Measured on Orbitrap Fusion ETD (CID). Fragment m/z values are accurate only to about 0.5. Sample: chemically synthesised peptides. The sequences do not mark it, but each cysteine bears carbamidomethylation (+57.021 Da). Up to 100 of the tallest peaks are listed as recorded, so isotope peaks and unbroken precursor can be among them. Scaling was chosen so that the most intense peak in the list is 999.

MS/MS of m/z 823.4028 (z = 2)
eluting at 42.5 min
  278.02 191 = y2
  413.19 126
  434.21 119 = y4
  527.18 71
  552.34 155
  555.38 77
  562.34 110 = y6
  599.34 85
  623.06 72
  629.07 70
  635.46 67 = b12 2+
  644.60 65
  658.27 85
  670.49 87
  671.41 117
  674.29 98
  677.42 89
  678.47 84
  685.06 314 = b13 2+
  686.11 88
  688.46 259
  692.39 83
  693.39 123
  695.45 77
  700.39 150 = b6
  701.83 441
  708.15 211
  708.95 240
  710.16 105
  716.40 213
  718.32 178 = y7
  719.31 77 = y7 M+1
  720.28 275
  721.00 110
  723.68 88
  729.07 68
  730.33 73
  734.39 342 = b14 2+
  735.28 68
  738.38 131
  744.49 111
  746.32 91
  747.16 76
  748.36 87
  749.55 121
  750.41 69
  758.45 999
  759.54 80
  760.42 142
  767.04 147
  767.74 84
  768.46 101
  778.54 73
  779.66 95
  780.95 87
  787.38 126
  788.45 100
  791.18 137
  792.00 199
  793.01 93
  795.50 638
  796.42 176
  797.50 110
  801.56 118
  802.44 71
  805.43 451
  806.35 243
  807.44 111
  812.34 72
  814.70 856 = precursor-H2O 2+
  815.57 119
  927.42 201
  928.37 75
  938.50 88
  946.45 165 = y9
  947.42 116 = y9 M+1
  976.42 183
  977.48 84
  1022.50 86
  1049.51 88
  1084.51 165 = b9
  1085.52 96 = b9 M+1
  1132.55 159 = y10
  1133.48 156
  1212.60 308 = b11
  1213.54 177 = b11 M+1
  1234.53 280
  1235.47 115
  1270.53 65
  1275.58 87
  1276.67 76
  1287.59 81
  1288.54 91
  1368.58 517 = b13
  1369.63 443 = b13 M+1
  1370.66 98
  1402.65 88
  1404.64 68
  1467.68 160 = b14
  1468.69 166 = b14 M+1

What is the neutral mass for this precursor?
It is 1644.791 Da, since (m/z − 1.00728) × 2 gives that value.

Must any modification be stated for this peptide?
No modification to report.

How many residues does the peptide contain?
Length: 15 residues.

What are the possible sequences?
1. VLDDAWDLRGAGVVC [99%]

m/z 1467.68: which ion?
The ion b14 gives the peak at m/z 1467.68; it corresponds to the first 14 residues (VLDDAWDLRGAGVV), charge 1+.